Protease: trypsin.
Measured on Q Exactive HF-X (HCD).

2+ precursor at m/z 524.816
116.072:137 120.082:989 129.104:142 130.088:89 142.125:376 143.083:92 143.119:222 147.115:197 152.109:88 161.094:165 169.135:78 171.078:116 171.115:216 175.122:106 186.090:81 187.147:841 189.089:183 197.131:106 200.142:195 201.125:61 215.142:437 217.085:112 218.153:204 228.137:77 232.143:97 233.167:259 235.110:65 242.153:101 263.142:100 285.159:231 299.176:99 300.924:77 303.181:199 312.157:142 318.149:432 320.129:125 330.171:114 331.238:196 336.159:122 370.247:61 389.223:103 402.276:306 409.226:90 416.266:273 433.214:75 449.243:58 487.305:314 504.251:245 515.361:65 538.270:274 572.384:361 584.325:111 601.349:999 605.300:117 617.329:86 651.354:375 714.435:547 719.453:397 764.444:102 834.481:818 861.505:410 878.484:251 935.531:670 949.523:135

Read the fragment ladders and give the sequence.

The precursor's neutral mass is 1047.617 Da, given m/z 524.816 and charge 2+.

For the y series, read from the C-terminus and start from water plus a proton (19.018):
y1 147.115: +128.097 = K
y2 218.153: +71.038 = A
y3 331.238: +113.085 = L/I
y4 402.276: +71.038 = A
y5 515.361: +113.085 = L/I
y6 572.384: +57.023 = G
y7 719.453: +147.069 = F
y8 834.481: +115.028 = D
y9 935.531: +101.050 = T
Gap from the last y ion to MH+: 113.09 = L/I

For the b series, read from the N-terminus and start from a proton (1.007):
b2 215.142: +214.135 = perhaps L/I + T (order unknown)
b3 330.171: +115.029 = D

The match is ITDFGIAIAK (calculated mass 1047.596 Da). The masses do not tell L from I, so that choice is not read from the ladders.

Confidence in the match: fairly high
Fragment matches: 120.082 -> imm(F), 187.147 -> a2, 834.481 -> y8, 935.531 -> y9, 215.142 -> b2, 719.453 -> y7, 572.384 -> y6, 402.276 -> y4, 143.119 -> internal GI-28, 171.115 -> internal GI, 218.153 -> y2, 147.115 -> y1, 331.238 -> y3, 200.142 -> y2-18, 129.104 -> y1-18, 312.157 -> b3-18, 320.129 -> internal DFG, 330.171 -> b3, 217.085 -> internal TD, 197.131 -> b2-18, 389.223 -> internal FGIA, 242.153 -> internal GIA, 130.088 -> y1-17, 433.214 -> internal DFGI, 515.361 -> y5, 201.125 -> y2-17
Looks chimeric with: STFLNAIAGR/2 at m/z 525.30, with 175.122 -> y1, 189.089 -> b2, 232.143 -> y2, 303.181 -> y3, 336.159 -> b3, 416.266 -> y4, 449.243 -> b4, 487.305 -> y5, 601.349 -> y6, 714.435 -> y7, 861.505 -> y8